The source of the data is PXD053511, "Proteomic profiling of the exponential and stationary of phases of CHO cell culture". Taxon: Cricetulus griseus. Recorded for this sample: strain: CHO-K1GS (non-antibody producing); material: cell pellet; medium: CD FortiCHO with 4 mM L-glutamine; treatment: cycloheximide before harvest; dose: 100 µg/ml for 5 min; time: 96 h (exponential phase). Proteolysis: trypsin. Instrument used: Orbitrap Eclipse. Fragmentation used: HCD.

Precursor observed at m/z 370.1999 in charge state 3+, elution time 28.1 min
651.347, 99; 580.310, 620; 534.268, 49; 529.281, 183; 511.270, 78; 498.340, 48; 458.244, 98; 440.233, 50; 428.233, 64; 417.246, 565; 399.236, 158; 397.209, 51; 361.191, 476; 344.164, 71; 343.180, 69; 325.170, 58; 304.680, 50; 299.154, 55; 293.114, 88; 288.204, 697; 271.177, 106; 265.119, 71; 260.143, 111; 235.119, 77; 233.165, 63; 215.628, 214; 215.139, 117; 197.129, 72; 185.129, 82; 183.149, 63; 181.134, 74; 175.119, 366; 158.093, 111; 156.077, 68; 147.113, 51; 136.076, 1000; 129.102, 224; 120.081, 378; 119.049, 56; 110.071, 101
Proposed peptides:
* KMTPAYEIR, 99%
Elemental formula: C49H81N13O14S | Theoretical neutral mass: 1107.5747 Da | Explained intensity: 71% | Backbone bonds with an ion: 7 of 8 | Precursor neutral mass: 1107.578 Da | Order not shown by the fragments: K1-M2
Ion assignments: 136.076 (imm Y), 158.093 (y1-NH3), 175.119 (y1), 260.143 (b2), 265.119 (YE-CO internal), 271.177 (y2-NH3), 288.204 (y2), 293.114 (YE internal), 343.180 (b3-H2O), 344.164 (b3-NH3), 361.191 (b3), 399.236 (y3-H2O), 417.246 (y3), 440.233 (b4-H2O), 458.244 (b4), 511.270 (b5-H2O), 529.281 (b5), 580.310 (y4), 651.347 (y5)